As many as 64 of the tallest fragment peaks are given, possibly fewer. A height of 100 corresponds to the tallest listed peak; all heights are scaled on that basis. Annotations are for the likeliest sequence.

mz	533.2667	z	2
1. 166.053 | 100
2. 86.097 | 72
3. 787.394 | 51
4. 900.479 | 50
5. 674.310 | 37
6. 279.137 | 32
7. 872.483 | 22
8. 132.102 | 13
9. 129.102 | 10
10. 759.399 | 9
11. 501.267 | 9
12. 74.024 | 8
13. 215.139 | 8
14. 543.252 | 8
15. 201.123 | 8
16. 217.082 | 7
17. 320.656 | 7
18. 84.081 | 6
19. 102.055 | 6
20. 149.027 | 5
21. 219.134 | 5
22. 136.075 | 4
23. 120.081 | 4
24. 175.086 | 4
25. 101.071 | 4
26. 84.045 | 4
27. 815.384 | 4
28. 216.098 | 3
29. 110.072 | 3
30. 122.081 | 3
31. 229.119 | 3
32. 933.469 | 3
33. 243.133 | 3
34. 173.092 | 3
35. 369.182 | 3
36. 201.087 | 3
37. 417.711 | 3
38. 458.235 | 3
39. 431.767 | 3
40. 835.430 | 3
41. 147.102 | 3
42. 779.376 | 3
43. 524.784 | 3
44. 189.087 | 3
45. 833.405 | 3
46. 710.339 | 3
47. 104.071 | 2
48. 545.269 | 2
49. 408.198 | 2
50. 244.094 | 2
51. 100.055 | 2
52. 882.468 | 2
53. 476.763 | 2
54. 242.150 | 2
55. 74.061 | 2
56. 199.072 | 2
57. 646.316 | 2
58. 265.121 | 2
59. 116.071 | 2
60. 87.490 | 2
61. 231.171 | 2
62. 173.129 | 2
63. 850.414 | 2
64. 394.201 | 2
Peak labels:
mz,ion
166.05,y_1 +M[Oxidation]
279.14,y_2 +L
458.24,b_4
545.27,b_5 +S
674.31,b_6 +E
787.39,b_7 +L
394.20,b_7^2
900.48,b_8 +L
215.14,y_2-CH4SO
882.47,b_8-H2O
646.32,a_6
759.40,a_7
872.48,a_8
501.27,parent-CH4SO^2
173.09,TA internal
189.09,SE-CO internal
199.07,SE-H2O internal
217.08,SE internal
243.13,EL internal
74.06,immonium T
84.05,immonium E-H2O
86.10,immonium L/I
102.06,immonium E
Likeliest peptide: RETASELLM[Oxidation] [99%]
Modifications: oxidation on M9; Calculated mass: 1064.5172 Da; Precursor error: +1.5 ppm; Intensity explained: 73%; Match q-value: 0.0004; Protein's organism: Homo sapiens; Stretches of unproven order: R1-A4

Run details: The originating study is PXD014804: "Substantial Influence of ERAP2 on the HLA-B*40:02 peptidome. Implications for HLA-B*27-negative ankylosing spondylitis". Taxon: Homo sapiens. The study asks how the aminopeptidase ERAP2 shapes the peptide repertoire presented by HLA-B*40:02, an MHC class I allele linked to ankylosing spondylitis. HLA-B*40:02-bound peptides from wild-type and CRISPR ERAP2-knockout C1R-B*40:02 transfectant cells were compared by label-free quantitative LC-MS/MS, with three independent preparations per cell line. Conditions of this sample: strain: HMy2.C1R transfected with HLA-B*40:02; material: B lymphoblastoid cells; extract: HLA class I-bound peptides (W6/32 immunoaffinity, acid elution). No protease step here; the peptides were measured undigested. MS/MS on Q Exactive, fragmentation by HCD.